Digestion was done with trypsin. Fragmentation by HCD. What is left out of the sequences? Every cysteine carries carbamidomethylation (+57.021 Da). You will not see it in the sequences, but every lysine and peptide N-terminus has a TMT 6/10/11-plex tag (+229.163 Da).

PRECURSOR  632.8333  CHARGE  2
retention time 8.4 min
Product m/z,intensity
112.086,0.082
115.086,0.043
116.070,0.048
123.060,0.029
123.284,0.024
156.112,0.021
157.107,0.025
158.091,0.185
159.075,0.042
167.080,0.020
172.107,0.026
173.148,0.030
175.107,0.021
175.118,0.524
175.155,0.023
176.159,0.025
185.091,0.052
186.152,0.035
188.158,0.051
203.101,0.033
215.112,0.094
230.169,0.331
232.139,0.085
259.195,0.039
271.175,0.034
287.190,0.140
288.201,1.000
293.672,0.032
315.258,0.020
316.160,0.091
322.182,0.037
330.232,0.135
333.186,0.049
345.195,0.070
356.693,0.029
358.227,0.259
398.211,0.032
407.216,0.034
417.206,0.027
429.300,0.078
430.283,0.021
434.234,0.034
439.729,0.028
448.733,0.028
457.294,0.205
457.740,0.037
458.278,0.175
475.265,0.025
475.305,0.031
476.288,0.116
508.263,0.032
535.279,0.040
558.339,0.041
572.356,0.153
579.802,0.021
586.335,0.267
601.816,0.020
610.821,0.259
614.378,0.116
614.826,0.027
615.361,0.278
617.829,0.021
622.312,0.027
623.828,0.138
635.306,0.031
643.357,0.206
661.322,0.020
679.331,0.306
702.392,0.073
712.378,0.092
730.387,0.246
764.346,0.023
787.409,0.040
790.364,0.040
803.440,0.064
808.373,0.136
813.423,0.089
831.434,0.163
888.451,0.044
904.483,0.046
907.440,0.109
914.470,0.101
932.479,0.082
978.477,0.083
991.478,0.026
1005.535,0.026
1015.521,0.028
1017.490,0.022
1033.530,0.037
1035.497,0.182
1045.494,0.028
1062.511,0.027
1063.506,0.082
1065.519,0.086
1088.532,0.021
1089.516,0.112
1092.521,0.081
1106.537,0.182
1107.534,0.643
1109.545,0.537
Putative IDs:
#1 GAVEGSTTTGR	99%
Modifications: only the fixed ones
Chemical formula: C48[13C]4H90N15[15N]O20
Theoretical neutral mass: 1263.6622 Da
Mass error: -8.0 ppm
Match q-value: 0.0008
Termini: one end was not made by the enzyme
Order not shown by the fragments: none
Labelled peaks: immonium R-17 112.086, y(1)-18 157.107, y(1)-17 158.091, int. TG 159.075, int. TT-28 175.107, y(1) 175.118, int. TT-18 185.091, int. TT 203.101, y(2)-17 215.112, cleaved tag 230.169, y(2) 232.139, a(1) 259.195, b(1) 287.190, y(3)-17 316.160, a(2) 330.232, y(3) 333.186, b(2) 358.227, y(4)-17 417.206, a(3) 429.300, y(4) 434.234, b(3) 457.294, y(5) 535.279, a(4) 558.339, b(4) 586.335, a(5) 615.361, y(6) 622.312, p-18^2+ 623.828, b(5) 643.357, y(7)-18 661.322, y(7) 679.331, a(6) 702.392, b(6)-18 712.378, b(6) 730.387, y(8)-18 790.364, a(7) 803.440, y(8) 808.373, b(7)-18 813.423, b(7) 831.434, a(8) 904.483, y(9) 907.440, b(8)-18 914.470, b(8) 932.479, y(10) 978.477, a(9) 1005.535, b(9)-18 1015.521, b(9) 1033.530